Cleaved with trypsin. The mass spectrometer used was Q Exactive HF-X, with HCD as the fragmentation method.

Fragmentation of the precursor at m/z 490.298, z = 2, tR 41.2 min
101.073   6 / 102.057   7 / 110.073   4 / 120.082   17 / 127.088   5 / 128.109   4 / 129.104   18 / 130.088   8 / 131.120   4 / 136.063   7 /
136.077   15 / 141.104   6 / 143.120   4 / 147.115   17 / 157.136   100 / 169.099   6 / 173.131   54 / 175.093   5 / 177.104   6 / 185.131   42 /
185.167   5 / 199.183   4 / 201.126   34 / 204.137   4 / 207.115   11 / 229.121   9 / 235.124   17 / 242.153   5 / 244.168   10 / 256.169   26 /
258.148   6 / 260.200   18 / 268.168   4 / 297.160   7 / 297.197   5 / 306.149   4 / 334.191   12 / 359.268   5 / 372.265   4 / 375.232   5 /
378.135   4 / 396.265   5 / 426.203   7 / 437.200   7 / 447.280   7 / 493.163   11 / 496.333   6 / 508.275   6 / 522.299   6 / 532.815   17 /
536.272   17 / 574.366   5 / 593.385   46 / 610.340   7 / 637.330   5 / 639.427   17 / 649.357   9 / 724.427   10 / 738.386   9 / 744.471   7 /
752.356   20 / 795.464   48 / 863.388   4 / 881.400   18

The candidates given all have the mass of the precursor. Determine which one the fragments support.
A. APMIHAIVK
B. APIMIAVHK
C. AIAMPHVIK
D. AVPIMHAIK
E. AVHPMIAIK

Selected: C, AIAMPHVIK. Matched b and y ion counts: 3 for A, 2 for B, 10 for C, 4 for D and 4 for E.

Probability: 0.99
Ions assigned: 110.073 -> imm. H; 129.104 -> y1-18; 130.088 -> y1-17; 147.115 -> y1; 157.136 -> a2; 185.131 -> b2; 235.124 -> internal PH; 256.169 -> b3; 260.200 -> y2; 297.197 -> y5^2; 334.191 -> internal PHV; 359.268 -> y3; 437.200 -> internal AMPH; 447.280 -> internal PHVI; 496.333 -> y4; 593.385 -> y5; 724.427 -> y6; 795.464 -> y7